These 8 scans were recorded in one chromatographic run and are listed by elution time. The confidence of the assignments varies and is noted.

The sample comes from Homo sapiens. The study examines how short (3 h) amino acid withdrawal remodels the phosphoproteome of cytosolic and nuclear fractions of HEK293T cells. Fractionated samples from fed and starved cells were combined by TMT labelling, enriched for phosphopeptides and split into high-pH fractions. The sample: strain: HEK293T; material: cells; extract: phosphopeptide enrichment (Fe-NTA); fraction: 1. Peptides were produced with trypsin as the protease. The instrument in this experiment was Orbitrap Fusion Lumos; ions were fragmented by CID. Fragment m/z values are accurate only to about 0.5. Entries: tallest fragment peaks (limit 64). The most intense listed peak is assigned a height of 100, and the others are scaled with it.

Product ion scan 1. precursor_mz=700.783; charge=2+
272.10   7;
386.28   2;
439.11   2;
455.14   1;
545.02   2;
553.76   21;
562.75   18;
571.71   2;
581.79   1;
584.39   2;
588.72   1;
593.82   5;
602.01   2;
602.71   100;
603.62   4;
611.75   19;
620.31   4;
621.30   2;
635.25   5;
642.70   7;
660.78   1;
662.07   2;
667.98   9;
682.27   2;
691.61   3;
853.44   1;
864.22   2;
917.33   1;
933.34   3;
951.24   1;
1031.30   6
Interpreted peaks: y2 at 272.10; y3 at 439.11; b1 at 386.28; b3 at 682.27; y5-H3PO4 at 621.30; y7-H3PO4 at 917.33; b3-H3PO4 at 584.39; b6-H3PO4 at 1031.30; p-H2O++ at 691.61
Proposed peptide: [TMT6plex]-RS[Phospho]ES[Phospho]LS[Phospho]PR
Probability: 98%
Theoretical neutral mass: 1399.5502 Da
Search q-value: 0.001

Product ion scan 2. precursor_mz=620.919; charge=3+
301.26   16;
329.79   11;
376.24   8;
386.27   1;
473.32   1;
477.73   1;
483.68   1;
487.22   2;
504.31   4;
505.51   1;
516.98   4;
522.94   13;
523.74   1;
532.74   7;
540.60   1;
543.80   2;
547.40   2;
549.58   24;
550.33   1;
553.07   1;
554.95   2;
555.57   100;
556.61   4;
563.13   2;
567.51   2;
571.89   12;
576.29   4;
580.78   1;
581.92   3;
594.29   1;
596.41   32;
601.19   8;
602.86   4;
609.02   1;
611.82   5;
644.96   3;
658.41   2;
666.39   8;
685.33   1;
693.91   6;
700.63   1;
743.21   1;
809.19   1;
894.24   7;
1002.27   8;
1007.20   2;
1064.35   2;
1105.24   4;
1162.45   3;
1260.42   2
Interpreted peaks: y1 at 376.24; y2 at 504.31; y3 at 601.19; y4 at 658.41; y4++ at 329.79; b7-H3PO4 at 1105.24; b8-H3PO4 at 1162.45; b8-H3PO4++ at 581.92; a1 or y3++ at 301.26; y2 iso1 at 505.51
Proposed peptide: [TMT6plex]-VS[Phospho]DS[Phospho]ES[Phospho]EGPQK[TMT6plex]
Probability: 85%
Also possible: other (15%)
Theoretical neutral mass: 1859.7398 Da
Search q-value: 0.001

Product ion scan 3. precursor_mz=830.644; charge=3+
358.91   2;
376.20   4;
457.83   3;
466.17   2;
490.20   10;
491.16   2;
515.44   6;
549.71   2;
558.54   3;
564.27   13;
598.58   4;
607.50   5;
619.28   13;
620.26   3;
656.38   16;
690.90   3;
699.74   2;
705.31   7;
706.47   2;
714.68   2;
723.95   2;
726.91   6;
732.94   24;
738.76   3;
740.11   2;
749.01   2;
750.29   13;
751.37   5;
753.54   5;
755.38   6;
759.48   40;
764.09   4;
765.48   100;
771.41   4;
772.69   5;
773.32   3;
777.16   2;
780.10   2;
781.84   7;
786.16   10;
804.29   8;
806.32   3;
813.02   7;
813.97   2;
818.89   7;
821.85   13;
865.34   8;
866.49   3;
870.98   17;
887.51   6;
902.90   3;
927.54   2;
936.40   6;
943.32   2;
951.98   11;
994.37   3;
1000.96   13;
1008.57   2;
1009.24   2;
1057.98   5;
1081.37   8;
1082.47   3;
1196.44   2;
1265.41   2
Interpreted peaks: y1 at 376.20; y2 at 490.20; y3 at 619.28; y4 at 750.29; y5 at 865.34; y6 at 994.37; y7 at 1081.37; b6++ at 564.27; b8++ at 705.31; b11++ at 870.98; b12++ at 936.40; b13++ at 1000.96; b14++ at 1057.98; y9-H3PO4 at 1265.41; y10-H3PO4++ at 690.90; y11-H3PO4++ at 755.38; b5-H3PO4++ at 457.83; b8-H3PO4++ at 656.38; b10-H3PO4++ at 764.09; b11-H3PO4++ at 821.85; b13-H3PO4++ at 951.98; y2 iso1 at 491.16; y3 iso1 at 620.26; y4 iso1 at 751.37; y5 iso1 at 866.49; y7 iso1 at 1082.47
Proposed peptide: [TMT6plex]-YRS[Phospho]S[Phospho]EDS[Phospho]DSEDMENK[TMT6plex]
Probability: 80%
Also possible: [TMT6plex]-Y[Phospho]RS[Phospho]SEDS[Phospho]DSEDMENK[TMT6plex] (10%)

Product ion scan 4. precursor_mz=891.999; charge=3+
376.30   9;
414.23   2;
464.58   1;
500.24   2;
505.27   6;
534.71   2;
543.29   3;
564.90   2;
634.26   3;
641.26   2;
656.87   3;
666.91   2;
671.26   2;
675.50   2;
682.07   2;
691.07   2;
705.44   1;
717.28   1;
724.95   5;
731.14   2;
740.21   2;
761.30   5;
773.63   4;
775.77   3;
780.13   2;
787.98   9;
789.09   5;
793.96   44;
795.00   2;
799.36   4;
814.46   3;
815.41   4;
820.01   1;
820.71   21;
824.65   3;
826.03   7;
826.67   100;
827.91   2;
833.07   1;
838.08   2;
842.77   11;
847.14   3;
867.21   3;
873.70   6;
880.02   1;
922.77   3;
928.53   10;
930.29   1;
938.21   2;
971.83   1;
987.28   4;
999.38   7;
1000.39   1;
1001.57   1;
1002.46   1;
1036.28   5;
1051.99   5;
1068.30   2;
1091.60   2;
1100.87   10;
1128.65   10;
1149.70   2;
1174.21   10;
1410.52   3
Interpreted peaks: y1 at 376.30; y2 at 505.27; y3 at 634.26; y4 at 815.41; y9++ at 773.63; y11++ at 873.70; b3 at 543.29; b4 at 671.26; b5 at 799.36; b6 at 928.53; b8 at 1128.65; b10 at 1410.52; y9-H3PO4++ at 724.95; y11-H3PO4++ at 824.65; b10-H3PO4++ at 656.87; b15-H3PO4++ at 1036.28; b16-H3PO4++ at 1100.87
Proposed peptide: [TMT6plex]-ALEQQEAES[Phospho]DS[Phospho]S[Phospho]DT[Phospho]EEK[TMT6plex]
Probability: 98%
Theoretical neutral mass: 2672.9828 Da
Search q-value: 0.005

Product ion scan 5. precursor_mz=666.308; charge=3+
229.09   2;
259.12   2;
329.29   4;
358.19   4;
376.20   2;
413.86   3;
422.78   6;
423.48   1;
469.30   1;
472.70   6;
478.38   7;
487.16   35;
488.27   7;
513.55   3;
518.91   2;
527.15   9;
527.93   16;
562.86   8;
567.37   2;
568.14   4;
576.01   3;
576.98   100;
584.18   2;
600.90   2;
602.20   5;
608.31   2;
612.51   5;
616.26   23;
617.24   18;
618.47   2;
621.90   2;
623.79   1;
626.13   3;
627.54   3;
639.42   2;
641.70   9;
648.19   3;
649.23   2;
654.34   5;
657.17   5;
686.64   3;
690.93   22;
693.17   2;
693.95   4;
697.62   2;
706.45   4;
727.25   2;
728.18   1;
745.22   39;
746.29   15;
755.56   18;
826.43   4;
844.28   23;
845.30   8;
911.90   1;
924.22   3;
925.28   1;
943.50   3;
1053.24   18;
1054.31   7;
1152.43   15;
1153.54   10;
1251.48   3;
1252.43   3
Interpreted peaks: y4 at 487.16; y5 at 616.26; y6 at 745.22; y7 at 844.28; y7++ at 422.78; y8 at 943.50; b1 at 329.29; b6 at 924.22; b7 at 1053.24; b7++ at 527.15; b8 at 1152.43; b8++ at 576.98; b9 at 1251.48; b9++ at 626.13; b10++ at 690.93; b11++ at 755.56; y6-H2O at 727.25; b7-H3PO4++ at 478.38; b10-H3PO4++ at 641.70; b11-H3PO4++ at 706.45; b8-H3PO4++ or y9-H2O++ at 527.93; y4 iso1 at 488.27; y6-H2O iso1 at 728.18; y6 iso1 at 746.29; y7 iso1 at 845.30; b6 iso1 at 925.28; b7 iso1 at 1054.31; b9 iso1 at 1252.43
Proposed peptide: [TMT6plex]-VPSS[Phospho]DEEVVEEPQSR selected as M+1
Probability: 80%
Also possible: [TMT6plex]-VPS[Phospho]SDEEVVEEPQSR selected as M+1 (15%)

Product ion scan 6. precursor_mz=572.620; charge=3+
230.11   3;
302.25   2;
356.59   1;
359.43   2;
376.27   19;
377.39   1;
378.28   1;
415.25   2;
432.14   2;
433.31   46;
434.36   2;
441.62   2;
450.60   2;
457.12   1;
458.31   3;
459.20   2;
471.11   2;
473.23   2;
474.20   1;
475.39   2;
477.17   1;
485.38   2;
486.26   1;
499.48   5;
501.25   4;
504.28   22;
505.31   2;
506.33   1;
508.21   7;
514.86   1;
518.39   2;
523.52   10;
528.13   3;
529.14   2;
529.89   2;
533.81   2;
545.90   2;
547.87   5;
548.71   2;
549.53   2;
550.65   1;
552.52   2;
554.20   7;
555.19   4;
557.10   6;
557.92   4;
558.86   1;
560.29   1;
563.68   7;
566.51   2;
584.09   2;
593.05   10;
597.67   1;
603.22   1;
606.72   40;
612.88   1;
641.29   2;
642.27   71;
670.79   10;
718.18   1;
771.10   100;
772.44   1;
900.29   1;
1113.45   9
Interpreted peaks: y1 at 376.27; y2 at 433.31; y3 at 504.28; b7 at 1113.45; b8++ at 606.72; b9++ at 642.27; y8-H3PO4++ at 501.25; b7-H3PO4++ at 508.21; b9-H3PO4++ at 593.05; y1 iso1 at 377.39; y3 iso1 at 505.31
Proposed peptide: [TMT6plex]-EEET[Phospho]SIDVAGK[TMT6plex]
Probability: 65%
Also possible: [TMT6plex]-EEETS[Phospho]IDVAGK[TMT6plex] (35%)

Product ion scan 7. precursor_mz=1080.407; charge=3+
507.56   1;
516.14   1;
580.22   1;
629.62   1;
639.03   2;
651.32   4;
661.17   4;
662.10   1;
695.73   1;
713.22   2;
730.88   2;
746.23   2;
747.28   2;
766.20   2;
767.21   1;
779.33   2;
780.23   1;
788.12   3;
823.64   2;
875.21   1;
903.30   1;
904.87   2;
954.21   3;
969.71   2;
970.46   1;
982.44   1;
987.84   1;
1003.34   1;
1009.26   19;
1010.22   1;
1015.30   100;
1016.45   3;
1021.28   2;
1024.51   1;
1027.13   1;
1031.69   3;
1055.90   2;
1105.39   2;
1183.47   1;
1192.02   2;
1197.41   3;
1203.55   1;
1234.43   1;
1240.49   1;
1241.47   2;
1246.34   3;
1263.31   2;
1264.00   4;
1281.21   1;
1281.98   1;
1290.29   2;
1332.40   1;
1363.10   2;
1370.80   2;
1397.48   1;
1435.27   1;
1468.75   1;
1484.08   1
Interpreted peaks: y5 at 651.32; y12++ at 779.33; y15++ at 954.21; b4 at 661.17; y13-H3PO4++ at 788.12; y16-H2O++ at 1009.26; b4 iso1 at 662.10
Proposed peptide: [TMT6plex]-EGMNPS[Phospho]YDEYADS[Phospho]DEDQHDAYLER selected as M+1
Probability: 95%
Theoretical neutral mass: 3237.1998 Da

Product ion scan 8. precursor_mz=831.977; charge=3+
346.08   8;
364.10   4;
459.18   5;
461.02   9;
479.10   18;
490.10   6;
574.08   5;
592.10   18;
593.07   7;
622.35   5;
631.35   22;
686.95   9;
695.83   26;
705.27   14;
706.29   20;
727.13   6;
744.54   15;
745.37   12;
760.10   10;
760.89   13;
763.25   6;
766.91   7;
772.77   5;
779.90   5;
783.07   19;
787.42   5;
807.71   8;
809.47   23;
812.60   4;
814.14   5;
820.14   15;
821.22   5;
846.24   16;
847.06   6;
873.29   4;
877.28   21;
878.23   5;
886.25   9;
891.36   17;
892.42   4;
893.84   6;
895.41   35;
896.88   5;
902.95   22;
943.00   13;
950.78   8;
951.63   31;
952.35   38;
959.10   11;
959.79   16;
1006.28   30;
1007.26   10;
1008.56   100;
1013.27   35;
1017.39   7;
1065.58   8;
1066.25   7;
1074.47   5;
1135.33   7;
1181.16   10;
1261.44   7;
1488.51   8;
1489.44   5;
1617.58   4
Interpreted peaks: y3 at 364.10; y4 at 479.10; y5 at 592.10; y6 at 705.27; y7 at 820.14; y8 at 877.28; y9 at 1006.28; y10 at 1135.33; b2 at 490.10; b12 at 1488.51; b12++ at 744.54; b13 at 1617.58; b13++ at 809.47; b15++ at 895.41; b16++ at 952.35; b17++ at 1008.56; b20++ at 1181.16; y3-H2O at 346.08; y4-H2O at 461.02; y5-H2O at 574.08; b7-H3PO4 at 873.29; b11-H3PO4 at 1261.44; b11-H3PO4++ at 631.35; b12-H3PO4++ at 695.83; b13-H3PO4++ at 760.10; b15-H3PO4++ at 846.24; b15-H2O++ at 886.25; b16-H3PO4++ at 902.95; b16-H2O++ at 943.00; b17-H3PO4++ at 959.79; b18-H3PO4++ at 1017.39; b19-H3PO4++ at 1074.47; y5 iso1 at 593.07; y7 iso1 at 821.22; y8 iso1 at 878.23; y9 iso1 at 1007.26; b12 iso1 at 1489.44
Proposed peptide: [TMT6plex]-MES[Phospho]EGGADDSAEEGDLLDDDD
Probability: 80%
Also possible: [TMT6plex]-MESEGGADDS[Phospho]AEEGDLLDDDD (20%)